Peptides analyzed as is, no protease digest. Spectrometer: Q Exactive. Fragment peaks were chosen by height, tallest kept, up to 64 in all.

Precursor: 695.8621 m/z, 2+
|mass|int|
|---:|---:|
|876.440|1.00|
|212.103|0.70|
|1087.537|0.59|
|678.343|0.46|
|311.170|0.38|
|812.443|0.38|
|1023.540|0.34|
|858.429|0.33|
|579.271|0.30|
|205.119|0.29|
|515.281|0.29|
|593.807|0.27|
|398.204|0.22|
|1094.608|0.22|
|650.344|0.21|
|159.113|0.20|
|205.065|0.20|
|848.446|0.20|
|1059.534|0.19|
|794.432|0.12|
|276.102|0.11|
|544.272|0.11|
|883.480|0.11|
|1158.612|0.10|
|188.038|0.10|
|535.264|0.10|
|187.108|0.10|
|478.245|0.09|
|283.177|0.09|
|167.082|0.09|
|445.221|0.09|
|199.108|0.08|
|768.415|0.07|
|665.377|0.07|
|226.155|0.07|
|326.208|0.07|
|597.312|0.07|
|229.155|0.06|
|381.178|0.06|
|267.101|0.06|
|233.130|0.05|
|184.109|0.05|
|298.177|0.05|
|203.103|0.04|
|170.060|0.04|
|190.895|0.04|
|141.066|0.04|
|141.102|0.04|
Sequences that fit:
1. GM[Oxidation]AFRVPTPNVSV (firm, 99%)
Modifications: oxidation on M2
Calculated monoisotopic mass: 1389.7075 Da
Precursor error: +1.6 ppm
Intensity explained: 76%
Bonds covered: 7 of 12
Peak annotations: b2-CH4SO 141.07; y2-H2O 187.11; PT internal 199.11; b2 205.07; y2 205.12; b3-CH4SO 212.10; b3 276.10; VPT internal 298.18; PNV internal 311.17; PNVS internal 398.20; b9-H2O²⁺ 478.25; y5 515.28; b10-H2O²⁺ 535.26; b10²⁺ 544.27; b5 579.27; b11²⁺ 593.81; a6 650.34; b6 678.34; b8-CH4SO 812.44; a8 848.45; b8-H2O 858.43; b8 876.44; b10-CH4SO 1023.54; b10 1087.54